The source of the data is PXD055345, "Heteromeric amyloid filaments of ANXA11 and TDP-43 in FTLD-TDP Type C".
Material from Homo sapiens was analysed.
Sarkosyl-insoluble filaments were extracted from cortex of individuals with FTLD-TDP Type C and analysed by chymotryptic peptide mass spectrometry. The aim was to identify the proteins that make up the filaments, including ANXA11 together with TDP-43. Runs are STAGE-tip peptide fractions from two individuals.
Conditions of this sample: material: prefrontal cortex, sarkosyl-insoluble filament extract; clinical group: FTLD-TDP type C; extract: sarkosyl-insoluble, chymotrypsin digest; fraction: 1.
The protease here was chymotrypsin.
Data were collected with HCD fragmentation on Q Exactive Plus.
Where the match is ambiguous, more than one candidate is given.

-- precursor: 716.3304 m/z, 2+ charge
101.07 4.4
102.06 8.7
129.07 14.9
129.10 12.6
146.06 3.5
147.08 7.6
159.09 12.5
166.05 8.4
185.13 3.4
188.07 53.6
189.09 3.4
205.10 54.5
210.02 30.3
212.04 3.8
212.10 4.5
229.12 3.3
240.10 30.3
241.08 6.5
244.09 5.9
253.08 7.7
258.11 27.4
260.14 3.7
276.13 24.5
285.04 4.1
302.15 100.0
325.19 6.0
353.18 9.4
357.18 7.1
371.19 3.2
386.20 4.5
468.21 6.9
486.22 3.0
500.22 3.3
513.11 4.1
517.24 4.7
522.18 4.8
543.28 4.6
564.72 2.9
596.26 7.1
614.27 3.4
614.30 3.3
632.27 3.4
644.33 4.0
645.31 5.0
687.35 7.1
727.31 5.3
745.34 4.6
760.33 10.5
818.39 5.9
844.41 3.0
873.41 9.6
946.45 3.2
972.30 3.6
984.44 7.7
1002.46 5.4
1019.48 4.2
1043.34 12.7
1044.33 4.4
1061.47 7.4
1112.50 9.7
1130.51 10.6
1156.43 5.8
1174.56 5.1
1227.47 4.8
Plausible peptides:
1. EQIDQMKEQPW 99%
Mods: none
Calculated monoisotopic mass: 1430.6500 Da
Mass error: -2.6 ppm
Matched intensity: 58%
Cleavages seen: 9 of 10
Protein: Cytoplasmic dynein 1 heavy chain 1 (DYNC1H1, Q14204)
Protein positions: 1341-1351
Organism: Homo sapiens
Precursor neutral mass: 1430.646 Da
Order taken from the database: E1-Q2
Interpreted peaks: 101.07 is imm(Q), 102.06 is a1, 159.09 is imm(W), 205.10 is y1, 229.12 is internal ID, 240.10 is b2-H2O, 241.08 is b2-NH3, 244.09 is internal DQ, 258.11 is b2, 260.14 is internal MK, 302.15 is y2, 353.18 is b3-H2O, 357.18 is internal QID, 371.19 is b3, 386.20 is internal KEQ, 468.21 is b4-H2O, 486.22 is b4, 517.24 is internal QMKE, 596.26 is b5-H2O, 614.27 is b5, 687.35 is y5, 727.31 is b6-H2O, 818.39 is y6, 873.41 is b7, 946.45 is y7, 984.44 is b8-H2O, 1002.46 is b8, 1061.47 is y8, 1112.50 is b9-H2O, 1130.51 is b9, 1174.56 is y9